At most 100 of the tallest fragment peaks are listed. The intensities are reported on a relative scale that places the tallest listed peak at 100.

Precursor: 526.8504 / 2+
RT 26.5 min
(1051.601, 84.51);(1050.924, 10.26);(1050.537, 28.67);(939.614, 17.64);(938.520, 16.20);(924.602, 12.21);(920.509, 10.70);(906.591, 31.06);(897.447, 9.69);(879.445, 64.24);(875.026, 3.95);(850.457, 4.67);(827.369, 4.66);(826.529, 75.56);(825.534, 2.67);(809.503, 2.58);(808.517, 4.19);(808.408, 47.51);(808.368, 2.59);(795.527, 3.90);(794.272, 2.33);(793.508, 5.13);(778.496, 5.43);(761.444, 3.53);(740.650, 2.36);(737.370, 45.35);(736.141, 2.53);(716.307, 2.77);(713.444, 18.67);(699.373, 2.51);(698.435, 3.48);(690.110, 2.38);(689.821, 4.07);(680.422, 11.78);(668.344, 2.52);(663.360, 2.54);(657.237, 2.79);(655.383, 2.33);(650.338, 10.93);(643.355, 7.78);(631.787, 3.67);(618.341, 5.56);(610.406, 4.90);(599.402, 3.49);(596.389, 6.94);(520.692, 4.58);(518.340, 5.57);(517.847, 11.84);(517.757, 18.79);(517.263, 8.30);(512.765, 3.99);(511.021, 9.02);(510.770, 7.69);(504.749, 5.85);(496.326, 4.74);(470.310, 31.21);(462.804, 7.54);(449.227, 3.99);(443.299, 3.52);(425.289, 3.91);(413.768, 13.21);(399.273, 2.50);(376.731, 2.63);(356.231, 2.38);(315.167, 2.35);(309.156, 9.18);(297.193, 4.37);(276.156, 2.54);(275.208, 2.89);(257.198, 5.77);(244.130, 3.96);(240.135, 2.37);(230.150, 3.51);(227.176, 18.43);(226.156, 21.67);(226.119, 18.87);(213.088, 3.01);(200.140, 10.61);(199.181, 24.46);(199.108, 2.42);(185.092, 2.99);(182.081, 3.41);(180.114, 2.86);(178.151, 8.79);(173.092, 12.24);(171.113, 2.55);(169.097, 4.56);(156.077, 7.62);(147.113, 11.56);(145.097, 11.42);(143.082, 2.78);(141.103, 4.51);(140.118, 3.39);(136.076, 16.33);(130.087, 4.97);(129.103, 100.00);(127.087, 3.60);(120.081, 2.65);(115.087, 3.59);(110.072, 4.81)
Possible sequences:
1. ILINRPAKK: 99%
Mods: none
Elemental formula: C48H89N15O11
Calculated mass: 1051.6866 Da
Error: -0.3 ppm
Protein: U3 small nucleolar RNA-associated protein 15 homolog (UTP15, Q8TED0)
Residues: 351-359
Observed mass: 1051.686 Da
Residues whose order the peaks leave open: P6-A7
Annotation: 147.11 is y1, 275.21 is y2, 443.30 is y4, 599.40 is y5, 713.44 is y6, 826.53 is y7, 413.77 is y7^2, 939.61 is y8, 470.31 is y8^2, 227.18 is b2, 610.41 is b5, 778.50 is b7, 906.59 is b8, 129.10 is y1-H2O, 130.09 is y1-NH3, 257.20 is y2-H2O, 425.29 is y4-H2O, 809.50 is y7-NH3, 297.19 is b5-NH3^2, 199.18 is a2, 517.85 is precursor-H2O^2, 518.34 is precursor-NH3^2

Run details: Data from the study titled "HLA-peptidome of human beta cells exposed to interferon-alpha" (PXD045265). Source organism: Homo sapiens. Immunopeptidomics of the human ECN90 beta-cell line, resting or exposed to interferon-alpha, to see how the cytokine changes the HLA class I peptide repertoire. Only interferon-alpha-treated runs are present in this subset, with biological replicates split into odd and even HPLC fractions. Conditions of this sample: strain: ECN90 beta-cell line; material: pancreatic beta cells; treatment: interferon-alpha; fraction: even HPLC fractions pool. Take into account that no protease digestion was applied to these peptides. Instrument | Q Exactive HF.